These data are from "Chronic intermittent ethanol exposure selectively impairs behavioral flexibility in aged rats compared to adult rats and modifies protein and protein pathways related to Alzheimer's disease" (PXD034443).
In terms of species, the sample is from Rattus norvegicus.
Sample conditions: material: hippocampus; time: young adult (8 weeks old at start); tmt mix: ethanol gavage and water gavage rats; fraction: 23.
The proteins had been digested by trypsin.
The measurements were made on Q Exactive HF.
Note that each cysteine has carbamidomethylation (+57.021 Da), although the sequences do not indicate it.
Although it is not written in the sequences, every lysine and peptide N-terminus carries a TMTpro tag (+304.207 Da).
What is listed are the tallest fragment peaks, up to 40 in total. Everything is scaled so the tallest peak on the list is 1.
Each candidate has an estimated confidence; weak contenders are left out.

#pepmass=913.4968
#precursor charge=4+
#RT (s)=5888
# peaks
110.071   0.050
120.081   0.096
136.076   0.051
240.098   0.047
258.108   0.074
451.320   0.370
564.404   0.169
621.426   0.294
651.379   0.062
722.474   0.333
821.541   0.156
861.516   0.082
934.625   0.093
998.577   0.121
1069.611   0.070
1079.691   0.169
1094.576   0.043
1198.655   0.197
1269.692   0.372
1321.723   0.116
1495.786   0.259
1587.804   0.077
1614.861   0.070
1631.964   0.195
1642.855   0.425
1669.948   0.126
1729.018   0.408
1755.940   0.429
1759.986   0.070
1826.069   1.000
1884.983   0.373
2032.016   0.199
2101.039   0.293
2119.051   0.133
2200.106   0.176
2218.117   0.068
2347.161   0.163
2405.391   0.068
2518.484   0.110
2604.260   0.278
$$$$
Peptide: QFAPIHAEAPEFIEM[+15.9949]SVEQEILVTGIK
ID confidence: high, 98%
Modified residues: oxidation on M15
Elemental formula: C154[13C]14H266N34[15N]4O49S
Mass error: +0.5 ppm
Matched intensity: 69%
Cleavages seen: 21 of 26
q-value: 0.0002
Measured neutral mass: 3649.958 Da
Explained peaks:
  110.07 Imm-H
  120.08 Imm-F
  240.10 int(EQ-H2O)
  258.11 int(EQ)
  451.32 y1
  564.40 y2
  621.43 y3
  651.38 b3
  722.47 y4
  821.54 y5
  861.52 b5
  934.63 y6
  998.58 b6
  1069.61 b7
  1198.66 b8
  1269.69 b9
  1495.79 b11
  1614.86 a12
  1642.86 b12
  1755.94 b13
  1884.98 b14
  2032.02 b15
  2101.04 b16-H2O
  2119.05 b16
  2200.11 b17-H2O
  2218.12 b17
  2347.16 b18
  2604.26 b20